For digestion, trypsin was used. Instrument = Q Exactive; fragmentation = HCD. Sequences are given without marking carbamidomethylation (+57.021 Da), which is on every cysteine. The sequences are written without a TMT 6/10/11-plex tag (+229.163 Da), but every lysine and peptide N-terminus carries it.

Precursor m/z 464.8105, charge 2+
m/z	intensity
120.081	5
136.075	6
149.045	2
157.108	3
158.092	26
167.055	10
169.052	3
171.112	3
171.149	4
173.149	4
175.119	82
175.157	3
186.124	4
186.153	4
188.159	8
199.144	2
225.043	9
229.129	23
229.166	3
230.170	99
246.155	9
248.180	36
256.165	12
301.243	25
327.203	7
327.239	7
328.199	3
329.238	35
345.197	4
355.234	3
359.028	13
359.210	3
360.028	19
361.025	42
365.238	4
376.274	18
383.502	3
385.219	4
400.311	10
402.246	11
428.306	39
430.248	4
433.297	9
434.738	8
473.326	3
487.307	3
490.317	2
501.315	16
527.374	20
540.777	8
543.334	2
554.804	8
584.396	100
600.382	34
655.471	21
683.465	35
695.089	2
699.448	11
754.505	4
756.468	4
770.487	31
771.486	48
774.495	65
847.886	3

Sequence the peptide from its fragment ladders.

Precursor m/z 464.8105 at 2+ works out to 927.606 Da neutral mass.

Take water plus a proton (19.018) as the start and read the y series from the C-terminus:
y1 175.119: +156.101 = R
y2 246.155: +71.036 = A
y 402.246: +156.091 = possibly R, or G + V (order not shown)
y 501.315: +99.069 = V
y 600.382: +99.067 = V
MH+ exceeds the last y ion by 328.23, corresponding to V with the terminal +229.16

b ladder from the N-terminus, baseline proton = 1.007:
b1 329.238: +328.231 = V with the terminal +229.16
b2 428.306: +99.068 = V
b3 527.374: +99.068 = V
b4 584.396: +57.022 = G
b5 683.465: +99.069 = V
b6 754.505: +71.040 = A
From the end of the b ladder to the whole peptide (MH+, less water): 156.10 = R

The matching peptide is VVVGVAR; 927.607 Da is its calculated mass.

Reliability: 0.99
Explained peaks: y1-H2O = 157.108, y1-NH3 = 158.092, internal VA = 171.112, internal VV-CO = 171.149, y1 = 175.119, internal VV = 199.144, y2-NH3 = 229.129, intact tag = 230.170, y2 = 246.155, internal VVG = 256.165, a1 = 301.243, internal VGVA = 327.203, y3-NH3 = 328.199, b1 = 329.238, internal VVGV = 355.234, y4-NH3 = 385.219, a2 = 400.311, y4 = 402.246, b2 = 428.306, y5 = 501.315, b3 = 527.374, b4 = 584.396, y6 = 600.382, a5 = 655.471, b5 = 683.465, b6 = 754.505